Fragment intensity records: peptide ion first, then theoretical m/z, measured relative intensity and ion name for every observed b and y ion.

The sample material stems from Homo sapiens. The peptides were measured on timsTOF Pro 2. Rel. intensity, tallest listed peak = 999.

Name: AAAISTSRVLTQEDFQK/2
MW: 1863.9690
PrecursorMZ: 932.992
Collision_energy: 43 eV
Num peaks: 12
422.24 543 y3
537.27 340 y4
602.31 348 b7
666.31 775 y5
794.37 528 y6
857.48 999 b9
895.42 789 y7
970.57 166 b10
1071.62 442 b11
1199.67 355 b12
1443.74 521 b14
1590.81 405 b15

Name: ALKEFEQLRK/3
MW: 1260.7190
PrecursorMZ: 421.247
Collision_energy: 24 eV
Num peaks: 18
272.68 744 y4^2
303.21 633 y2
359.69 600 b6^2
410.74 670 y6^2
416.30 308 y3
442.27 275 b4
475.26 999 y7^2
539.31 982 y8^2
544.36 321 y4
558.31 238 b9^2
589.33 662 b5
595.85 169 y9^2
673.40 210 y5
718.38 440 b6
820.47 210 y6
846.44 337 b7
949.51 592 y7
1077.61 271 y8

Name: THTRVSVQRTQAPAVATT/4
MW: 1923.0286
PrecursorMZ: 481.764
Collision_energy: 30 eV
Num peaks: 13
292.15 120 y3
455.25 135 b8^2
533.30 106 b9^2
583.82 339 b10^2
630.35 152 y7
647.85 139 b11^2
682.36 66 b6
683.37 999 b12^2
731.90 50 b13^2
767.42 913 b14^2
781.43 67 b7
816.95 437 b15^2
852.47 151 b16^2

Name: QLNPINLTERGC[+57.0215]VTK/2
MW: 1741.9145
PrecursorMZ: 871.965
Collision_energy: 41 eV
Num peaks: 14
242.15 467 b2
356.19 714 b3
453.25 590 b4
507.26 967 y4
720.38 402 y6
793.46 376 b7
950.47 396 y8
1023.55 253 b9
1063.56 545 y9
1177.60 422 y10
1387.74 467 y12
1495.77 415 b13
1501.78 324 y13
1596.82 999 b14

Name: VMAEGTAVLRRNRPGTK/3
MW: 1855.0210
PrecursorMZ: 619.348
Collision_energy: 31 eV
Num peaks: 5
672.38 270 y6
727.90 491 b13^2
777.94 628 y14^2
813.46 999 y15^2
878.98 210 y16^2

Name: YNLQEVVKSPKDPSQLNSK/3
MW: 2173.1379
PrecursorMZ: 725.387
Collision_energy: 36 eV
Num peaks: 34
278.11 304 b2
348.19 109 y3
391.20 183 b3
444.72 365 y8^2
461.27 162 y4
519.26 221 b4
557.30 398 y10^2
589.33 212 y5
600.81 492 y11^2
643.86 221 b11^2
648.30 395 b5
664.86 398 y12^2
701.37 283 b12^2
714.40 106 y13^2
747.37 29 b6
763.93 203 y14^2
773.42 256 y7
793.41 310 b14^2
828.45 999 y15^2
846.44 74 b7
888.44 200 y8
892.48 357 y16^2
913.99 212 b16^2
949.02 430 y17^2
971.01 365 b17^2
974.53 41 b8
1006.04 639 y18^2
1014.52 82 b18^2
1016.54 230 y9
1061.56 80 b9
1113.59 100 y10
1158.62 130 b10
1200.62 180 y11
1427.79 106 y13

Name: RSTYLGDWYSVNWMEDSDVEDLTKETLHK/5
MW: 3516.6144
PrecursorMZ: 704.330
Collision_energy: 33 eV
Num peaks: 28
345.19 184 b3
397.26 338 y3
490.24 451 b8^2
498.30 190 y4
508.25 999 b4
571.77 277 b9^2
607.32 342 y10^2
621.34 638 b5
656.86 425 y11^2
678.36 319 b6
714.37 226 y12^2
755.44 245 y6
757.89 303 y13^2
793.38 345 b7
814.88 393 b13^2
815.40 400 y14^2
856.49 213 y7
879.92 522 y15^2
945.44 558 y16^2
969.57 309 y8
979.46 200 b8
1038.48 351 y17^2
1145.04 226 y19^2
1188.55 84 y20^2
1213.64 219 y10
1270.09 235 y21^2
1312.71 174 y11
1442.67 177 b12

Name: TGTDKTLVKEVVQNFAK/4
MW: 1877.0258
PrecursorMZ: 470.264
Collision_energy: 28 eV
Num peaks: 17
260.12 733 b3
365.22 251 y3
472.77 315 b9^2
479.26 369 y4
531.80 428 y9^2
537.30 733 b10^2
586.83 571 b11^2
604.29 517 b6
607.32 502 y5
706.39 999 y6
717.38 261 b7
805.46 305 y7
809.96 615 y14^2
816.45 290 b8
860.49 576 y15^2
934.50 344 y8
944.54 512 b9

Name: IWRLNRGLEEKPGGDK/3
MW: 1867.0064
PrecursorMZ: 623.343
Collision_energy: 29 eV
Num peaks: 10
456.27 452 b3
473.24 800 y5
569.83 759 b9^2
601.33 595 y6
634.35 342 b10^2
698.40 794 b11^2
706.88 965 y13^2
730.37 999 y7
972.50 68 y9
1395.79 315 b11

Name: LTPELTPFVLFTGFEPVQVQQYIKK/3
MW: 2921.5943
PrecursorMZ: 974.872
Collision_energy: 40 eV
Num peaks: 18
441.23 691 b4
554.32 876 b5
615.86 759 y10^2
655.37 835 b6
679.41 609 y5
807.47 540 y6
832.95 821 y14^2
906.49 417 y15^2
906.54 144 y7
963.03 999 y16^2
998.56 383 b9
1134.62 944 y19^2
1185.15 479 y20^2
1230.72 212 y10
1241.69 349 y21^2
1306.21 650 y22^2
1354.74 671 y23^2
1359.76 424 b12

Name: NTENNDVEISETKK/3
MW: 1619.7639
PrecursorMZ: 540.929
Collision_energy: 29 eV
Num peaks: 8
376.26 939 y3
581.80 939 y10^2
592.33 759 y5
703.34 999 y12^2
705.41 839 y6
834.46 380 y7
1162.59 90 y10
1276.64 739 y11

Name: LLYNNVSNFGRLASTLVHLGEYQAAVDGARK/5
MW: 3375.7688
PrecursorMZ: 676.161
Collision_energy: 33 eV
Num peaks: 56
227.18 47 b2
273.65 169 y5^2
303.21 119 y2
323.19 159 y6^2
358.71 132 y7^2
374.25 84 y3
390.24 92 b3
394.22 252 y8^2
431.27 544 y4
458.25 87 y9^2
504.28 118 b4
539.79 102 y10^2
546.30 999 y5
604.31 67 y11^2
618.32 145 b5
632.82 518 y12^2
639.83 128 b11^2
645.37 920 y6
689.36 371 y13^2
696.38 128 b12^2
716.40 185 y7
717.39 137 b6
731.89 146 b13^2
757.89 314 y14^2
775.41 139 b14^2
787.44 420 y8
804.43 109 b7
807.42 169 y15^2
863.97 104 y16^2
882.48 447 b16^2
914.49 153 y17^2
915.50 242 y9
918.47 53 b8
932.01 58 b17^2
958.01 94 y18^2
993.52 101 y19^2
1000.54 86 b18^2
1050.07 20 y20^2
1057.08 66 b19^2
1065.54 10 b9
1078.56 87 y10
1085.59 10 b20^2
1122.56 68 b10
1150.11 121 b21^2
1207.61 116 y11
1231.65 64 b22^2
1264.63 114 y12
1278.66 67 b11
1287.18 81 y24^2
1295.67 72 b23^2
1331.19 73 b24^2
1377.71 90 y13
1473.76 56 b27^2
1514.77 81 y14
1613.84 31 y15
1615.84 76 b30^2

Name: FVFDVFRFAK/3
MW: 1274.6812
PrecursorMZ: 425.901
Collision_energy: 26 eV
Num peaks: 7
247.14 799 b2
515.28 469 y8^2
521.32 482 y4
668.39 744 y5
767.46 999 y6
882.48 606 y7
1029.55 413 y8

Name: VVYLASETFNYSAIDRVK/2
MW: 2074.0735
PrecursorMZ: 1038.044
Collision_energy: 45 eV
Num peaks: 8
402.28 616 y3
517.31 272 y4
546.33 551 b5
630.39 999 y5
788.46 200 y7
951.53 551 y8
1124.56 623 b10
1442.73 320 y12